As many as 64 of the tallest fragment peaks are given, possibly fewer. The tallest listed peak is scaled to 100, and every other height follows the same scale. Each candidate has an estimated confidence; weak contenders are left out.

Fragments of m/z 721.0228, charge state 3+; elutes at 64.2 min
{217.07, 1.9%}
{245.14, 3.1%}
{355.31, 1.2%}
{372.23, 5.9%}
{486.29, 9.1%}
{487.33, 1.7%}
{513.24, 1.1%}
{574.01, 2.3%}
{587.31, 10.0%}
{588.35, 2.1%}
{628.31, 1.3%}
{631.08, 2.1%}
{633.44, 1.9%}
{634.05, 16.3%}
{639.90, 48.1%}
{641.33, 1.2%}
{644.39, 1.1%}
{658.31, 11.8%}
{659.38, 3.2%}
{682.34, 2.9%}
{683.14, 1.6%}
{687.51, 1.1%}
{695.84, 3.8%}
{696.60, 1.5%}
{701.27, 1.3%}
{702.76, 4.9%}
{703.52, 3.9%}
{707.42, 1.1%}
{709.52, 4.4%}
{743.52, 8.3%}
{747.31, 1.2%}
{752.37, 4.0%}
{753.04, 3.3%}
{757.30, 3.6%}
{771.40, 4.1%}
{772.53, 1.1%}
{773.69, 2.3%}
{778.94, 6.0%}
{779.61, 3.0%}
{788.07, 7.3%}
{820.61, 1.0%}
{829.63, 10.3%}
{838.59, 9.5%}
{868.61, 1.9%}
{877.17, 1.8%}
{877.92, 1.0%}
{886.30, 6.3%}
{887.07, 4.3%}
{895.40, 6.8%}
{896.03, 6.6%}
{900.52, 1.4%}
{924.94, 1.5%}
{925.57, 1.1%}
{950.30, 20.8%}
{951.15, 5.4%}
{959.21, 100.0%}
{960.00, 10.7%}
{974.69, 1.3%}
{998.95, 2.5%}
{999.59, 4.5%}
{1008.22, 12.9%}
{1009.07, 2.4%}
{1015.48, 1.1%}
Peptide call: LMPEKGTPEYDELATNPQK (confident, 99%)
Elemental formula: C94H149N23O33S
Theoretical neutral mass: 2160.0409 Da
Mass error: +2.6 ppm
Matched intensity: 74%
Backbone bonds with an ion: 9 of 18
Taxon: Pisum sativum
Precursor neutral mass: 2160.047 Da
Order not shown by the fragments: L1-M2, P3-T7, P8-Y10, D11-E12, P17-Q18
Assigned peaks:
{217.07, 1.9%} ?
{245.14, 3.1%} b2
{355.31, 1.2%} ?
{372.23, 5.9%} y3
{486.29, 9.1%} y4
{487.33, 1.7%} y4 iso1
{513.24, 1.1%} ?
{574.01, 2.3%} b10 2+
{587.31, 10.0%} y5
{588.35, 2.1%} y5 iso1
{628.31, 1.3%} ?
{631.08, 2.1%} ?
{633.44, 1.9%} ?
{634.05, 16.3%} ?
{639.90, 48.1%} y17 3+
{641.33, 1.2%} ?
{644.39, 1.1%} ?
{658.31, 11.8%} y6
{659.38, 3.2%} y6 iso1
{682.34, 2.9%} ?
{683.14, 1.6%} ?
{687.51, 1.1%} ?
{695.84, 3.8%} b12 2+
{696.60, 1.5%} ?
{701.27, 1.3%} ?
{702.76, 4.9%} y12 2+
{703.52, 3.9%} ?
{707.42, 1.1%} ?
{709.52, 4.4%} ?
{743.52, 8.3%} b13-H2O 2+
{747.31, 1.2%} ?
{752.37, 4.0%} b13 2+
{753.04, 3.3%} ?
{757.30, 3.6%} b7
{771.40, 4.1%} y7
{772.53, 1.1%} y7 iso1
{773.69, 2.3%} ?
{778.94, 6.0%} b14-H2O 2+
{779.61, 3.0%} ?
{788.07, 7.3%} b14 2+
{820.61, 1.0%} ?
{829.63, 10.3%} b15-H2O 2+
{838.59, 9.5%} b15 2+
{868.61, 1.9%} ?
{877.17, 1.8%} ?
{877.92, 1.0%} ?
{886.30, 6.3%} ?
{887.07, 4.3%} ?
{895.40, 6.8%} b16 2+
{896.03, 6.6%} ?
{900.52, 1.4%} ?
{924.94, 1.5%} ?
{925.57, 1.1%} ?
{950.30, 20.8%} y17-H2O 2+ or y17-NH3 2+
{951.15, 5.4%} ?
{959.21, 100.0%} y17 2+
{960.00, 10.7%} ?
{974.69, 1.3%} ?
{998.95, 2.5%} b18-H2O 2+
{999.59, 4.5%} ?
{1008.22, 12.9%} b18 2+
{1009.07, 2.4%} ?
{1015.48, 1.1%} y9

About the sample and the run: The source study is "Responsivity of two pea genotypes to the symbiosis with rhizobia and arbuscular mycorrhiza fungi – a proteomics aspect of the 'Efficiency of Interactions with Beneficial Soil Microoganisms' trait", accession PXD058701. Sample from Lathyrus oleraceus. The study compares root proteome responses of a highly symbiotically responsive pea genotype (k-8274) and a low-responsive genotype (k-3358) grown in non-sterile soil. Plants were left uninoculated, given mineral nitrogen, inoculated with rhizobia, or co-inoculated with rhizobia and arbuscular mycorrhizal fungi, and roots were harvested after four weeks. This deposit holds only a subset of runs (control and rhizobia plus AMF). Cleaved with trypsin. Acquisition: CID on LTQ Orbitrap. MS2 resolution: low (0.5 m/z tolerance).